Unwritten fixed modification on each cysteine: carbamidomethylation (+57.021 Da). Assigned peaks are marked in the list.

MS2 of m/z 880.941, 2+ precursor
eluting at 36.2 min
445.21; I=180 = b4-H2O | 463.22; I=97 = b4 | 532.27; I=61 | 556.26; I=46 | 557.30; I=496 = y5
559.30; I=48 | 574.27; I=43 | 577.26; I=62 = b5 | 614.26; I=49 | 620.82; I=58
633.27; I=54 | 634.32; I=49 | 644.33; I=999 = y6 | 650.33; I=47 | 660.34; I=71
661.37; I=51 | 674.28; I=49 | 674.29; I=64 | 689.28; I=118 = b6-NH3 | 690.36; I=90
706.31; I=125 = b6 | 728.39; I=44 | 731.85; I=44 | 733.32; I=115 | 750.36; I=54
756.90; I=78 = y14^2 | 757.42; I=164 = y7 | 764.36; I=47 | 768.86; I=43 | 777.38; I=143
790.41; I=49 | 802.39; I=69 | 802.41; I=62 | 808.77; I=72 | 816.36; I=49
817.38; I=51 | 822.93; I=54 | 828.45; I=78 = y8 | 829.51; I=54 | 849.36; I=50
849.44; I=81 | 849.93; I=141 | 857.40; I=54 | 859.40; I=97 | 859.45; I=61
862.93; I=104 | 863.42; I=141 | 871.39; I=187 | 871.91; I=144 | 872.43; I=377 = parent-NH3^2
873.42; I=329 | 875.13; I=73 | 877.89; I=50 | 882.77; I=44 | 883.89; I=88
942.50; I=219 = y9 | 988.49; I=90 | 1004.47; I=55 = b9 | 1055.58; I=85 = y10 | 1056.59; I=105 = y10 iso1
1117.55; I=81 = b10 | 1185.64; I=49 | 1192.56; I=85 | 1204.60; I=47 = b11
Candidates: {"M(ox)TTLNELNAISPIDGR": "confident"}
Mods: oxidation on M1
Molecular formula: C73H125N21O27S
Intensity explained: 48%
Bond coverage: 9 of 15
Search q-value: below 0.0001
From protein: Adenylosuccinate lyase (purB, A0A1G5I344)
Protein positions: 1-16
Stretches of unproven order: M1-T2, T3-L4, P12-R16

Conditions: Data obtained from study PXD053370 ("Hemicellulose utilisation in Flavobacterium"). Taxonomy: Flavobacterium sp. F52. The peptides result from digestion with trypsin. Note that the instrument was Orbitrap Fusion.